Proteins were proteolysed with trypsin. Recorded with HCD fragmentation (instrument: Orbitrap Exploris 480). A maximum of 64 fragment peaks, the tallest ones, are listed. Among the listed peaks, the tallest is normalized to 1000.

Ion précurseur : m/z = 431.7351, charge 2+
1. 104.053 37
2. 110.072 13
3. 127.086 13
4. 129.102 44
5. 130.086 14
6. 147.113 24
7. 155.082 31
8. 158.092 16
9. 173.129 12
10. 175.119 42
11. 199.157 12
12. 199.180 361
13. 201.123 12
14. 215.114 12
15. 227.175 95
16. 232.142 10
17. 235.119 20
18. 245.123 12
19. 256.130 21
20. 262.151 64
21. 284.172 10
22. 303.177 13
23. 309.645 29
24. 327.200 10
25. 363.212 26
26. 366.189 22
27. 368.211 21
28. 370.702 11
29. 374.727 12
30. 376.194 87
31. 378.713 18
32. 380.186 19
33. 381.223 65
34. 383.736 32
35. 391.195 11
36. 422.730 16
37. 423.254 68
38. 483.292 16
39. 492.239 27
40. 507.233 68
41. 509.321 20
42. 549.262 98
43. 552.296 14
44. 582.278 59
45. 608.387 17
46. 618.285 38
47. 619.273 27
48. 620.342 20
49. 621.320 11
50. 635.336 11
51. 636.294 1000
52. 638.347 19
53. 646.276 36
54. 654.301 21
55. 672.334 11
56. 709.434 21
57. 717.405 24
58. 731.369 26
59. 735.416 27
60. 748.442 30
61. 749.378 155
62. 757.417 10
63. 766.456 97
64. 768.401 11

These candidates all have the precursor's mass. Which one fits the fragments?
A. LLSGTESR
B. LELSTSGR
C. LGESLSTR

Candidate A. Totals of matched b and y ions: 8 for A, 4 for B and 2 for C.

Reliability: 99%
Matched peaks: y1 175.119, y2 262.151, y3 391.195, y4 492.239, y5 549.262, y6 636.294, y7 749.378, b2 227.175, y1-17 158.092, y2-17 245.123, y6-18 618.285, y6-17 619.273, y6-18(2+) 309.645, y7-18 731.369, y7-18(2+) 366.189, a2 199.180, p-18(2+) 422.730, LS-28 internal 173.129, LS internal 201.123